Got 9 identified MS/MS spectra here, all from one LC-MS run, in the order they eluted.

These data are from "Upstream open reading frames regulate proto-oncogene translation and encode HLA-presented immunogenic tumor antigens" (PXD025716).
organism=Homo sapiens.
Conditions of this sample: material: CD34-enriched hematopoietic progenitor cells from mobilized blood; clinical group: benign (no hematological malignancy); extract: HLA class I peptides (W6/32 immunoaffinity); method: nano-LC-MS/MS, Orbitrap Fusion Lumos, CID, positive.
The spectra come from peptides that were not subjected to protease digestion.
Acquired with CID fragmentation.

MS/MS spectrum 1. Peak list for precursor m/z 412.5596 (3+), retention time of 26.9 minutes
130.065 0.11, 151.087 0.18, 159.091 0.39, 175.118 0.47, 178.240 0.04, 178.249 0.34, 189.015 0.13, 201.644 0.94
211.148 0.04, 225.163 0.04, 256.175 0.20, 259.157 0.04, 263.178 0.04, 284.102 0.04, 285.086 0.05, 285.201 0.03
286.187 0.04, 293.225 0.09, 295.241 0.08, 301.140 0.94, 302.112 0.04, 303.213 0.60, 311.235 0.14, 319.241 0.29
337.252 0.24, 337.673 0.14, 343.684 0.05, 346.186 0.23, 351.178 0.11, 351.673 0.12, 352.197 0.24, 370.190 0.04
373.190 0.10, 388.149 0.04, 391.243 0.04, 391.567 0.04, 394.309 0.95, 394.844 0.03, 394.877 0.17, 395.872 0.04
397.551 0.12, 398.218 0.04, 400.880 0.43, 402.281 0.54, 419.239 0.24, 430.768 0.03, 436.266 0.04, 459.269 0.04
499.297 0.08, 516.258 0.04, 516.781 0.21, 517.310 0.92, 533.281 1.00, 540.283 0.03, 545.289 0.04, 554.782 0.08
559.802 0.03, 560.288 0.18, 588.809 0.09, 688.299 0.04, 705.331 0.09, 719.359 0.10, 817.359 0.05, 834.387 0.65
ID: RVYNWDVKR
Assignment confidence: 99%
Modified residues: none
Calculated monoisotopic mass: 1234.6571 Da
Bond coverage: 8 of 8
Interpreted peaks: 159.09 [imm W] | 175.12 [y1] | 201.64 [y3(2+)] | 256.18 [b2] | 259.16 [y4(2+)] | 285.20 [y2-H2O] | 286.19 [y2-NH3] | 302.11 [WD internal] | 303.21 [y2] | 343.68 [y5-NH3(2+)] | 351.18 [b5-H2O(2+)] | 351.67 [b5-NH3(2+)] | 352.20 [y5(2+)] | 391.24 [a3] | 402.28 [y3] | 419.24 [b3] | 499.30 [y4-H2O] | 516.26 [b4-NH3] | 517.31 [y4] | 533.28 [b4] | 540.28 [y8(2+)] | 719.36 [b5] | 817.36 [b6-NH3] | 834.39 [b6]

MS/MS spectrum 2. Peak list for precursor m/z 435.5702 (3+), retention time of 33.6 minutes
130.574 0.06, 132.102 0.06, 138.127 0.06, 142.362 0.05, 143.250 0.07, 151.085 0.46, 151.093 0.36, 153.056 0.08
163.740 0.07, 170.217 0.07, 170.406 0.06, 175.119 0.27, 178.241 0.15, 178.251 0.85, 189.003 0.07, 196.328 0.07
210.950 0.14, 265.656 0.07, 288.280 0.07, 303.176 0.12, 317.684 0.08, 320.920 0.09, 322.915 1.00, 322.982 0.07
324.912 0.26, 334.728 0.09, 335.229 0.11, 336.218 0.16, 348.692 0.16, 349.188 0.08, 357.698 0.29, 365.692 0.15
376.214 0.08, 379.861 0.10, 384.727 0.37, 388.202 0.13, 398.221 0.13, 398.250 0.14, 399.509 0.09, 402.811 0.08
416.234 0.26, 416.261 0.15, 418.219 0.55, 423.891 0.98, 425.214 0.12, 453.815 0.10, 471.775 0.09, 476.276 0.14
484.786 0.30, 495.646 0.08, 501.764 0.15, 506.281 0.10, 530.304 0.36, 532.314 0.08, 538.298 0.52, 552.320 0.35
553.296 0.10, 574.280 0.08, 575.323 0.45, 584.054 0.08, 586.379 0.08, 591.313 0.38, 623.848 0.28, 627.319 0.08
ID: KVFTDPSNLQR
Assignment confidence: 99%
Modified residues: none
Calculated monoisotopic mass: 1303.6884 Da
Bond coverage: 5 of 10
Interpreted peaks: 175.12 [y1] | 265.66 [y4(2+)] | 303.18 [y2] | 348.69 [y6-H2O(2+)] | 349.19 [y6-NH3(2+)] | 357.70 [y6(2+)] | 388.20 [b7(2+)] | 398.25 [y3-H2O] | 416.26 [y3] | 501.76 [b9(2+)] | 530.30 [y4] | 591.31 [b5]

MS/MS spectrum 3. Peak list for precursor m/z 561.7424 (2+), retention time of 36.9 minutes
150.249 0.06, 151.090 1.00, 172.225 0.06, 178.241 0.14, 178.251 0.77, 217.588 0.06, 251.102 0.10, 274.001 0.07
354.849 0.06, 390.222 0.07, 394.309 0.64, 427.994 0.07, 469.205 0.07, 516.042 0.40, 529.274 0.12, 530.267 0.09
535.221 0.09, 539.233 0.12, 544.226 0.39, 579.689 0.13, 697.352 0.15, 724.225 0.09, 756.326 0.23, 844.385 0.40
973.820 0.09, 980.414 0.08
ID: DYM[Oxidation]KTTSNF
Assignment confidence: 90%
Modified residues: oxidation on M3
Calculated monoisotopic mass: 1121.4699 Da
Bond coverage: 3 of 8
Interpreted peaks: 251.10 [a2] | 697.35 [y6] | 756.33 [b6] | 844.39 [y7]

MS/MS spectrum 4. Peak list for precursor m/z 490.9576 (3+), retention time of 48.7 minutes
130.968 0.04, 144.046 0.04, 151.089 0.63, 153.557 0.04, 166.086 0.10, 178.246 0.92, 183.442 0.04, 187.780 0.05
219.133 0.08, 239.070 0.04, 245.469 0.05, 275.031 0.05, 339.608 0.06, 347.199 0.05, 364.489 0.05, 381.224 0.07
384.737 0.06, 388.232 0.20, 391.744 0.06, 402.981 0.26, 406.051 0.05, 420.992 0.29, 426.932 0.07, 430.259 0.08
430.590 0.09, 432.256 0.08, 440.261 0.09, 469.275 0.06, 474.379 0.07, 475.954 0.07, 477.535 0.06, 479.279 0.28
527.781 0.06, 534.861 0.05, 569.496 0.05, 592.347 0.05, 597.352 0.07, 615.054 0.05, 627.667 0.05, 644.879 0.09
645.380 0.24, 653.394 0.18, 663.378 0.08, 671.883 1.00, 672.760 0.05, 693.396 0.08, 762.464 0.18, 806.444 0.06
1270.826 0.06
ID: KPRPLWTGKQIF
Assignment confidence: 90%
Modified residues: none
Calculated monoisotopic mass: 1469.8507 Da
Bond coverage: 4 of 11
Interpreted peaks: 166.09 [y1] | 347.20 [y6(2+)] | 381.22 [b6-NH3(2+)] | 440.26 [b7(2+)] | 592.35 [y5] | 644.88 [b11-NH3(2+)] | 653.39 [b11(2+)] | 663.38 [y11-NH3(2+)] | 671.88 [y11(2+)] | 693.40 [y6]

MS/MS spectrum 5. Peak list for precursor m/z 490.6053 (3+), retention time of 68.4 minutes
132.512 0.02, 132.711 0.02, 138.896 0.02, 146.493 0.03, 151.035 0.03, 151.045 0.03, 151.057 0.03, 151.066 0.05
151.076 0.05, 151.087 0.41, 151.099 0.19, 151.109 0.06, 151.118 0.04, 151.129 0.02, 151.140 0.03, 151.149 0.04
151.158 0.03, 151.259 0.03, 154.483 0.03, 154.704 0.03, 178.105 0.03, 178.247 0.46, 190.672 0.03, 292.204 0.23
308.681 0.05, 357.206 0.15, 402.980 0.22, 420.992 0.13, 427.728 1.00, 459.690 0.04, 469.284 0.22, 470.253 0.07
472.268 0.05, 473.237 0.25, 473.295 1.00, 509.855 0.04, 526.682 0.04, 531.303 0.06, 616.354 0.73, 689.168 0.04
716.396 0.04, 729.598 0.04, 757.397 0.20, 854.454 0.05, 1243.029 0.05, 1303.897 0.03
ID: RALQFPPEGWLR
Assignment confidence: 90%
Modified residues: none
Calculated monoisotopic mass: 1468.7939 Da
Bond coverage: 4 of 11
Interpreted peaks: 308.68 [b5(2+)] | 357.21 [b6(2+)] | 427.73 [y7(2+)] | 469.28 [b4] | 470.25 [b8(2+)] | 531.30 [y4] | 616.35 [b5] | 757.40 [y6] | 854.45 [y7]

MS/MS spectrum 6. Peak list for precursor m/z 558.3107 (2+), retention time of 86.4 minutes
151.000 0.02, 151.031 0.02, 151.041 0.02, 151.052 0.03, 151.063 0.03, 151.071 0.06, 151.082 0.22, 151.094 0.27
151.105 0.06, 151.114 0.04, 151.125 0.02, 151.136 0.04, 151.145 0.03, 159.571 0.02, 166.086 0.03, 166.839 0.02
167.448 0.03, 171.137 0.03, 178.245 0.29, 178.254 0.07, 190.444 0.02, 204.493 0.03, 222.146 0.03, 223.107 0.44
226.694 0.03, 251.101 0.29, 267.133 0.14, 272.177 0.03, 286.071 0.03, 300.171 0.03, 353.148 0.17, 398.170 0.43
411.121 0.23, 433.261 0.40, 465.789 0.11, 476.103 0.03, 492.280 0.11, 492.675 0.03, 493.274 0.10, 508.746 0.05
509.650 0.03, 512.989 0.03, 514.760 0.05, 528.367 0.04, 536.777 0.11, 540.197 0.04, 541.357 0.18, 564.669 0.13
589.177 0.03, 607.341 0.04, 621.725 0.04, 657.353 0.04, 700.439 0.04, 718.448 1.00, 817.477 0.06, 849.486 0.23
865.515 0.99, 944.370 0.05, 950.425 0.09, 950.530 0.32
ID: SYFPKILTF
Assignment confidence: 99%
Modified residues: none
Calculated monoisotopic mass: 1114.6063 Da
Bond coverage: 4 of 8
Interpreted peaks: 166.09 [y1] | 223.11 [a2] | 251.10 [b2] | 267.13 [y2] | 398.17 [b3] | 433.26 [y7(2+)] | 700.44 [y6-H2O] | 718.45 [y6] | 849.49 [b7] | 865.52 [y7] | 950.53 [b8]

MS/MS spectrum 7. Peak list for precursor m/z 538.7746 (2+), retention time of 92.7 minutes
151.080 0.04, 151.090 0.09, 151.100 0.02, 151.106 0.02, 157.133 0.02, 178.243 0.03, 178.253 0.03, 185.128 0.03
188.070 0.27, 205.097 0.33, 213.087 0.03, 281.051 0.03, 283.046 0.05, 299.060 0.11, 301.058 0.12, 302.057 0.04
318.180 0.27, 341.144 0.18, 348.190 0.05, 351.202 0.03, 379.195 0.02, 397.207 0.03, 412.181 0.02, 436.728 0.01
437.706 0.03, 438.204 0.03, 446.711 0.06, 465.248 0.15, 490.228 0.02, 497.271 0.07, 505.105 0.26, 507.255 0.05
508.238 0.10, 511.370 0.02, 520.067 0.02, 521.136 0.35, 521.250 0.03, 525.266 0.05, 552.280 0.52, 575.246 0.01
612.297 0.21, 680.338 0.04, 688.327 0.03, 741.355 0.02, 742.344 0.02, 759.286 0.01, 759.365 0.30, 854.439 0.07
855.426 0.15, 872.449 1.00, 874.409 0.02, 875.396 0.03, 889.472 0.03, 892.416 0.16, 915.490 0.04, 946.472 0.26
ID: ALPDQSFLW
Assignment confidence: 99%
Modified residues: none
Calculated monoisotopic mass: 1075.5338 Da
Bond coverage: 6 of 8
Interpreted peaks: 157.13 [a2] | 185.13 [b2] | 205.10 [y1] | 213.09 [PD internal] | 318.18 [y2] | 341.14 [PDQ internal] | 348.19 [SFL internal] | 379.20 [b4-H2O] | 397.21 [b4] | 465.25 [y3] | 497.27 [a5] | 507.26 [b5-H2O] | 508.24 [b5-NH3] | 525.27 [b5] | 552.28 [y4] | 575.25 [PDQSF internal] | 612.30 [b6] | 680.34 [y5] | 688.33 [PDQSFL internal] | 741.36 [b7-H2O] | 742.34 [b7-NH3] | 759.37 [b7] | 854.44 [b8-H2O] | 855.43 [b8-NH3] | 872.45 [b8] | 874.41 [y7-H2O] | 875.40 [y7-NH3] | 892.42 [y7]

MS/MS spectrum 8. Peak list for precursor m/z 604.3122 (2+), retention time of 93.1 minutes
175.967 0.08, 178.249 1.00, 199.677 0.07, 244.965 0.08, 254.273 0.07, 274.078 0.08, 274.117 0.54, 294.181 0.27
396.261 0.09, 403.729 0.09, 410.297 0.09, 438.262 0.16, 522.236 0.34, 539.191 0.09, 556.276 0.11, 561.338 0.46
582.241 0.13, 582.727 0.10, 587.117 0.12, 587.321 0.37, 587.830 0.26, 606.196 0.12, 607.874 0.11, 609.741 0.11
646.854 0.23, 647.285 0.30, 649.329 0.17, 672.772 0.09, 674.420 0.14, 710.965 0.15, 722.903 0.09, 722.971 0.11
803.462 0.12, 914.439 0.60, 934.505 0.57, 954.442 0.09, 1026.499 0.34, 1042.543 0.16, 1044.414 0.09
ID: SWMELPGLKF
Assignment confidence: 99%
Modified residues: none
Calculated monoisotopic mass: 1206.6107 Da
Bond coverage: 6 of 9
Interpreted peaks: 274.12 [b2] | 294.18 [y2] | 396.26 [PGLK internal] | 561.34 [y5] | 647.29 [b5] | 674.42 [y6] | 803.46 [y7] | 914.44 [b8] | 934.51 [y8] | 1042.54 [b9]

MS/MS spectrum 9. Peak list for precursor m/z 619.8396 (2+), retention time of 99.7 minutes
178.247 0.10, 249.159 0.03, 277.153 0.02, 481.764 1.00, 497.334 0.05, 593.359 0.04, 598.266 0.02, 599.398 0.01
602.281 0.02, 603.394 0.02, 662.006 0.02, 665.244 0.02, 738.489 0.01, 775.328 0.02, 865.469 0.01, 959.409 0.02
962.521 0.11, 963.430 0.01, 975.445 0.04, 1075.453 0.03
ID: YLPPLFWRF
Assignment confidence: 90%
Modified residues: none
Calculated monoisotopic mass: 1237.6648 Da
Bond coverage: 2 of 8
Interpreted peaks: 249.16 [a2] | 277.15 [b2] | 481.76 [y7(2+)] | 865.47 [y6] | 962.52 [y7]